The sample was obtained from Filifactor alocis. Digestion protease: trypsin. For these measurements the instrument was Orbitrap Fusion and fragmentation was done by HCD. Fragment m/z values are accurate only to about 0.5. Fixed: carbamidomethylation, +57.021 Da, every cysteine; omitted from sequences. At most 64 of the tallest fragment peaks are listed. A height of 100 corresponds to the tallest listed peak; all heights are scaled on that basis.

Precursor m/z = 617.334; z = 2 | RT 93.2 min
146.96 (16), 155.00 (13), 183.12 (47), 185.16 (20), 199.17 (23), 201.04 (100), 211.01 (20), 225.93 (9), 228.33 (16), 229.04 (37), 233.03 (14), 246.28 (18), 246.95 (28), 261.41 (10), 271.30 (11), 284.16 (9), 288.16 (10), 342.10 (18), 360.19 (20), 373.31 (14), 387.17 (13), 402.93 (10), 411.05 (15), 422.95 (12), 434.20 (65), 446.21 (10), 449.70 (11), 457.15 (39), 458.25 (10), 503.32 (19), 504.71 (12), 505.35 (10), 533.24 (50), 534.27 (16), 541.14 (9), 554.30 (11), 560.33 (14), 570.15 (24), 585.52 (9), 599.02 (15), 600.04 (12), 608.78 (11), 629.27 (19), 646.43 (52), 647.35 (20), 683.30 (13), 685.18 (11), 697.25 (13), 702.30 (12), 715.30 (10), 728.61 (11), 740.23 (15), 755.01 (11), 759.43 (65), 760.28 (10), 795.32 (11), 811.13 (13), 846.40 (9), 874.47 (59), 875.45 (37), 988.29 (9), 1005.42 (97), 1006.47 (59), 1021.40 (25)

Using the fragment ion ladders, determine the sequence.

The precursor appears at m/z 617.334 with charge 2+; its neutral mass is 1232.653 Da.

y series, read from the C-terminus, starting from water plus a proton (19.018):
y1 146.96: +127.94 = K/Q
y2 246.28: +99.32 = V
y4 434.20: +187.92 = tentatively G + M, or S + T, order unknown
y5 533.24: +99.04 = V
y6 646.43: +113.19 = L/I
y7 759.43: +113.00 = L/I
y8 874.47: +115.04 = D
y9 1005.42: +130.95 = M
Gap between the last y ion and the whole peptide (MH+): 228.24 = tentatively D + L/I, or E + V, or M + P, or N + N, order unknown

Stepping through the b ions from the N-terminus, beginning from a proton (1.007):
b2 229.04: +228.03 = tentatively D + L/I, or E + V, or M + P, or N + N, order unknown
b3 360.19: +131.15 = M

These steps get as far as <228.03>MDLLV<187.92>V(K/Q), leaving the gaps open. I and L are not distinguished.

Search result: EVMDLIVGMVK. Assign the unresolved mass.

EV accounts for the 228.03 gap (calc. 228.111).
GM accounts for the 187.92 gap (calc. 188.062).
Peptide mass: 1232.651 Da (calculated).

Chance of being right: 99%
Annotation:
201.04	a2
1005.42	y9
759.43	y7
434.20	y4
874.47	y8
1006.47	y9 iso1
646.43	y6
533.24	y5
457.15	b4-18
229.04	b2
875.45	y8 iso1
570.15	b5-18
360.19	b3
211.01	b2-18
647.35	y6 iso1
503.32	y9^2
246.28	y2
342.10	b3-18
146.96	y1
534.27	y5 iso1
683.30	b6-18
760.28	y7 iso1
458.25	b4-18 iso1